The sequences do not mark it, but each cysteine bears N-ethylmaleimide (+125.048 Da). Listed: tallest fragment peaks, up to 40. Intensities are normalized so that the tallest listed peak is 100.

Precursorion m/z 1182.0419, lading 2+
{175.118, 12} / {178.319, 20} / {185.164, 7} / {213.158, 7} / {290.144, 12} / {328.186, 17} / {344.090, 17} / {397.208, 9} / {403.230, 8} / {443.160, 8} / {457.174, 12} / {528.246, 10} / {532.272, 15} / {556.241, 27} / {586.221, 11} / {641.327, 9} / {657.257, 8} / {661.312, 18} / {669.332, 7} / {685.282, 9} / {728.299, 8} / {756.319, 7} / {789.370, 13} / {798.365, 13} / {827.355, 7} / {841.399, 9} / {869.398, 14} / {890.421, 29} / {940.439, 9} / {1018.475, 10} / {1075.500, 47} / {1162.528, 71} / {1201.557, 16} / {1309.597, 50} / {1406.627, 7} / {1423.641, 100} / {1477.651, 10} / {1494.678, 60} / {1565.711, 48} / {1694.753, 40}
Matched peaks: 1423.641 -> y12; 1162.528 -> y10; 1494.678 -> y13; 1309.597 -> y11; 1565.711 -> y14; 1075.500 -> y9; 1694.753 -> y15; 890.421 -> y7; 556.241 -> b4; 661.312 -> y5; 344.090 -> internal DC; 328.186 -> b3; 1201.557 -> b10; 532.272 -> y4; 869.398 -> b7; 798.365 -> b6; 789.370 -> y6; 290.144 -> y2; 457.174 -> internal DCI; 175.118 -> y1; 1477.651 -> y13-17; 528.246 -> a4; 1018.475 -> y8; 940.439 -> b8; 641.327 -> a5; 403.230 -> y3; 443.160 -> internal VDC; 669.332 -> b5; 213.158 -> b2; 185.164 -> a2
Best candidate: IVDCIEAANFSGQTQEEIDR (99%)
PTMs: only the fixed ones
Elemental formula: C99H155N27O38S
Calculated monoisotopic mass: 2362.0747 Da
Explained intensity: 88%
Bonds covered: 18 of 19
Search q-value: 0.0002
Precursor neutral mass: 2362.069 Da
Residues the ladder does not order: I1-V2

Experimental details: Species listed for the study: Yarrowia lipolytica and Rhodotorula toruloides. Digestion of the proteins employed trypsin. The method of fragmentation was HCD.